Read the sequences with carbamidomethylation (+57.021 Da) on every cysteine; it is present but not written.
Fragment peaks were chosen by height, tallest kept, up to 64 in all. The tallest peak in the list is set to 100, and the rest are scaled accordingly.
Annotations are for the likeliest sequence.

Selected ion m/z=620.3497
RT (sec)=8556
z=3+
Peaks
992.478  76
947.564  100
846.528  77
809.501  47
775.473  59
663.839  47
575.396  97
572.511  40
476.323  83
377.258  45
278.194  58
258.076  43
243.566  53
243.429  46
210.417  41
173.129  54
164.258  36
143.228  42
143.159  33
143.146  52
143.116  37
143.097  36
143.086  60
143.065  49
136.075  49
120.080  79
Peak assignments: a2+ 173.13; y2+ 278.19; y3+ 377.26; y4+ 476.32; y5+ 575.40; y7+ 775.47; y8+ 846.53; y9+ 947.56
Interpretation: TVNELQNLTAAEVVVPR[Label:13C(6)] (0.90)
Molecular formula: C74[13C]6H137N23O27 | Calculated monoisotopic mass: 1858.0256 Da | Error: +0.9 ppm | Share of listed intensity explained: 40% | Bond coverage: 7 of 16 | From protein: Insulin-like growth factor 2 mRNA-binding protein 1 (IGF2BP1, Q9NZI8) | Observed mass: 1858.027 Da

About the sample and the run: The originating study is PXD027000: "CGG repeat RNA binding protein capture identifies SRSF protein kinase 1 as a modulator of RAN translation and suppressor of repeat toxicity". Sampled organism(s): Homo sapiens. Experimental condition: strain: HEK293T; material: cells; extract: FLAG pull-down of PP7-tagged RNA. The digest was prepared with trypsin. Instrument: Orbitrap Fusion, HCD.